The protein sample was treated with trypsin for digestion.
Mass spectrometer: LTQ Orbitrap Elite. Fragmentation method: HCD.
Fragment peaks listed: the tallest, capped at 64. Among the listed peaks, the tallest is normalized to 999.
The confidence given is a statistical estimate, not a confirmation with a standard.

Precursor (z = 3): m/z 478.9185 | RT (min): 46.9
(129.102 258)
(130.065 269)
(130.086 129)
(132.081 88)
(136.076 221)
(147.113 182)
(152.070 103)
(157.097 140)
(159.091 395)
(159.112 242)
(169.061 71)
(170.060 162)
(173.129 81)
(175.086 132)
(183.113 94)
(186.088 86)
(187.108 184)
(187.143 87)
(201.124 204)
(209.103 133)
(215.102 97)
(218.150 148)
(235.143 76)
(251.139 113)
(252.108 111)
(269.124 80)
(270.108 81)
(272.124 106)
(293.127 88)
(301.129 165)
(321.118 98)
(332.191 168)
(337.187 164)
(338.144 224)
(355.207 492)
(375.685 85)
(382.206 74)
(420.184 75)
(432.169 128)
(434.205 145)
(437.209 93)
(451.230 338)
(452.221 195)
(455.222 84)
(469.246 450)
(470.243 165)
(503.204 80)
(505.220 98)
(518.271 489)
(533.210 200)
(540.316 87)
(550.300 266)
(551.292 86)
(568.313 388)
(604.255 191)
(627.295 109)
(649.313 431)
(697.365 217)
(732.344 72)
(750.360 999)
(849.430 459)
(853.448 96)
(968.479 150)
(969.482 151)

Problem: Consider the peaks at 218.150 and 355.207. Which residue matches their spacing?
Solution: The two peaks differ by 137.057; this matches histidine (H), residue mass 137.059.

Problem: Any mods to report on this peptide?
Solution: No modifications to list.

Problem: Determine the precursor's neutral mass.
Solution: 1433.734 Da. Working: subtract the proton mass 1.00728 from the m/z, then multiply by 3.

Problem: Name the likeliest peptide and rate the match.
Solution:
* QGTLSVVTMYHAK: 0.99

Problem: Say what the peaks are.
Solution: 129.10 [y1-H2O] | 130.09 [y1-NH3] | 136.08 [Imm-Y] | 147.11 [y1] | 159.11 [int(SV-CO)] | 169.06 [b2-NH3] | 186.09 [b2] | 187.11 [int(SV)] | 201.12 [y2-NH3] | 209.10 [int(HA)] | 218.15 [y2] | 269.12 [b3-H2O] | 270.11 [b3-NH3] | 301.13 [int(YH)] | 355.21 [y3] | 375.69 [y6(2+)] | 382.21 [b4-H2O] | 432.17 [int(MYH)] | 469.25 [b5-H2O] | 503.20 [int(MYHA)] | 518.27 [y4] | 568.31 [b6-H2O] | 649.31 [y5] | 732.34 [y6-H2O] | 750.36 [y6] | 849.43 [y7]

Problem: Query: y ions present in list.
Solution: y1, y2, y3, y4, y5, y6 and y7.

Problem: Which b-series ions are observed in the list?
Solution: b2.

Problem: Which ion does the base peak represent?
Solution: m/z 750.360 is labelled y6, which refers to the last 6 residues (TMYHAK), charge 1+.

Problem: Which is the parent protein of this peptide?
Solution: Complement C3 (C3, P01024), residues 1339 to 1351.